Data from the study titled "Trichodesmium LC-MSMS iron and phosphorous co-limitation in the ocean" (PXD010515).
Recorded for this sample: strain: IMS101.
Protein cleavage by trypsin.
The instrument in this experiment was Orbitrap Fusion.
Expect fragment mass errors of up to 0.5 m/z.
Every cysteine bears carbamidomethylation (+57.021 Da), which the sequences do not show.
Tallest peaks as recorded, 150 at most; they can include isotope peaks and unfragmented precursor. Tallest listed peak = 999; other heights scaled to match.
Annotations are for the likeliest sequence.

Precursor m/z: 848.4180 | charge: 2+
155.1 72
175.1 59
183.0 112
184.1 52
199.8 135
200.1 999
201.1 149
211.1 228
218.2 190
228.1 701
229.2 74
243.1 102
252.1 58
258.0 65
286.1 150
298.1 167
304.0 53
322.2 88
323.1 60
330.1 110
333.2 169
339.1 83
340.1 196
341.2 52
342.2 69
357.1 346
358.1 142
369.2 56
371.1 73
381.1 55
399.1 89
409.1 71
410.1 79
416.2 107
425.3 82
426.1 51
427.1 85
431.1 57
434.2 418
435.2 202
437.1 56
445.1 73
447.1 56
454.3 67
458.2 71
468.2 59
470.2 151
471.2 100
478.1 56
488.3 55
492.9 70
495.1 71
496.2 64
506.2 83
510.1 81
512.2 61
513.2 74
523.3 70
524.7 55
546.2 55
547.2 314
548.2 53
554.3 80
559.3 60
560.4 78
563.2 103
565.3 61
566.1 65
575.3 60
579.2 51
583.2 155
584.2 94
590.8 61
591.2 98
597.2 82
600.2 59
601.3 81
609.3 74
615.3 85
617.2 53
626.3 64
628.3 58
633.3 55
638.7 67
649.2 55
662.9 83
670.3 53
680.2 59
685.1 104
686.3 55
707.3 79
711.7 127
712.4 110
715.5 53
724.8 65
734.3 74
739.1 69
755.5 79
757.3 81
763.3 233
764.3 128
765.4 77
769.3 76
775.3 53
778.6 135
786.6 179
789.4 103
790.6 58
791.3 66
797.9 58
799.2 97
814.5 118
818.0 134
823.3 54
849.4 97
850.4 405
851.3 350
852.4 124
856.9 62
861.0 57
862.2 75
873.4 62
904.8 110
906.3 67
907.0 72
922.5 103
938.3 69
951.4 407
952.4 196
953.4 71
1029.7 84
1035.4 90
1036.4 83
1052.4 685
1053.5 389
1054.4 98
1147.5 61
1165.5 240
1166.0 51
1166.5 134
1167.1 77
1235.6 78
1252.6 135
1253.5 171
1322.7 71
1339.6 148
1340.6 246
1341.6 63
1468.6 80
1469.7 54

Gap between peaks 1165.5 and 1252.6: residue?
Observed 87.1, residue mass 87.0, matched to serine (S).

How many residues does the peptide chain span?
The peptide is 16 residues long.

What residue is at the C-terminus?
Lysine, i.e. K.

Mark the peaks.
218.2 y2; 333.2 y3; 434.2 y4; 547.2 y5; 763.3 y7; 951.4 y9; 1052.4 y10; 1165.5 y11; 1252.6 y12; 1339.6 y13; 670.3 y13++; 1468.6 y14; 228.1 b2; 357.1 b3; 1035.4 y10-NH3; 1147.5 y11-H2O; 1235.6 y12-NH3; 211.1 b2-NH3; 339.1 b3-H2O; 340.1 b3-NH3; 427.1 b4-NH3; 513.2 b5-H2O; 626.3 b6-H2O; 200.1 a2; 416.2 a4 or y4-H2O; 548.2 y5 isotope; 764.3 y7 isotope; 952.4 y9 isotope; 1053.5 y10 isotope; 1469.7 y14 isotope

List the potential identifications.
* NLESSLTTSSEITDAK, 99%

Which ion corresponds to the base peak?
m/z 200.1 is assigned as a2, that is, the first 2 residues (NL), charge 1+, minus CO.

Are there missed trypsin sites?
Zero.

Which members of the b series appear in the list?
b2 and b3.

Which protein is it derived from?
DUF4335 domain-containing protein (Tery_0310, Q119N7), residues 256 to 271.